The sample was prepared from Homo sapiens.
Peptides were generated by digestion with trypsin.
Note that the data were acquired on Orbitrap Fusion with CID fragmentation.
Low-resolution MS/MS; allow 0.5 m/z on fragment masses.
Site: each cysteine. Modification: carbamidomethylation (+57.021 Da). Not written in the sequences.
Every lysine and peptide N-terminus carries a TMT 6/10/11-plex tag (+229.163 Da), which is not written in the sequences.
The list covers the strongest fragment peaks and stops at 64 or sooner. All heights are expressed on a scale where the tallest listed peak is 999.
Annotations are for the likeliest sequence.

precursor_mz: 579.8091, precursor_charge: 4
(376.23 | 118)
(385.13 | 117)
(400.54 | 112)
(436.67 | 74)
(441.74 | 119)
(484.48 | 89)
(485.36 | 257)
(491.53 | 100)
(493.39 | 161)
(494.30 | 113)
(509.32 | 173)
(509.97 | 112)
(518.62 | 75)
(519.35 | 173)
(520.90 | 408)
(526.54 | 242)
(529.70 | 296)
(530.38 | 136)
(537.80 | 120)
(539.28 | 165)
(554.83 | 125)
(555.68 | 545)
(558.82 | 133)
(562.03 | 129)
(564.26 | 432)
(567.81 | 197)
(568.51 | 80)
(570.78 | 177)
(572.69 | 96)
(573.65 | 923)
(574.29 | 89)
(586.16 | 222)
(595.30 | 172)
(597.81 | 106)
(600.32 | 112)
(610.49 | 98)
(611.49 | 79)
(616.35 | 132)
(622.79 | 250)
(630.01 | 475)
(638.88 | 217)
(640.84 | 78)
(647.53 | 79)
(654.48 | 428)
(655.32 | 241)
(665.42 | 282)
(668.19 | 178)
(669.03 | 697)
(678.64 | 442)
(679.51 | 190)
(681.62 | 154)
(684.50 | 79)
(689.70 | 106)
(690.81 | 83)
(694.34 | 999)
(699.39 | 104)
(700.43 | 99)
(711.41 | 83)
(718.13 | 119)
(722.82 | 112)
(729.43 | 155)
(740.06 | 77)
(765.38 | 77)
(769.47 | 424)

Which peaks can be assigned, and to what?
y1 376.23 | y4 769.47 | y8^2+ 564.26 | y9^2+ 630.01 | b4 616.35 | b5 729.43 | b9^2+ 595.30 | b10^2+ 638.88 | b12^2+ 718.13 | b13-H2O^2+ 765.38 | b8-H2O^2+ or y7^2+ 520.90 | y10^2+ or b11-H2O^2+ 665.42

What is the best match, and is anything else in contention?
DISAIEEAMSASLQQHK
Confidence: 90%
Alternatives: none

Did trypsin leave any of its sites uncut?
No, none.

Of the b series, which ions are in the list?
b4, b5, b9, b10 and b12.